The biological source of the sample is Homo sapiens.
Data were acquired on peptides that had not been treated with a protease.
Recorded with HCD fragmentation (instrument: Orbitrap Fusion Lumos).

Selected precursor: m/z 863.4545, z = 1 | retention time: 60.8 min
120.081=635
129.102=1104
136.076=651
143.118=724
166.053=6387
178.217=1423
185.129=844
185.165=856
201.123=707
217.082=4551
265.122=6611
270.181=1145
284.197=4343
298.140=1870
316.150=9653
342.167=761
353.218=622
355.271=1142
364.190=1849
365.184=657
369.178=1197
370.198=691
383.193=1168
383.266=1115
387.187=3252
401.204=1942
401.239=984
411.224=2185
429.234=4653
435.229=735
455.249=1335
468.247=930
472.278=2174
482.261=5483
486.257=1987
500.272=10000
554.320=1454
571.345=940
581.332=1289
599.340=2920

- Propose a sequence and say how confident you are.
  {"SEVLAVVM(ox)": "confident, 99%"}

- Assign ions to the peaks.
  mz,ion
166.05,y1
185.13,internal-LA
201.12,y2-CH4SO
217.08,b2
265.12,y2
270.18,internal-AVV
284.20,internal-VLA
316.15,b3
364.19,y3
383.27,internal-VLAV
401.24,a4
411.22,b4-H2O
429.23,b4
435.23,y4
472.28,a5
482.26,b5-H2O
500.27,b5
571.35,a6
581.33,b6-H2O
599.34,b6

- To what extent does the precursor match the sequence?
  +0.3 ppm, based on a calculated m/z of 863.4543.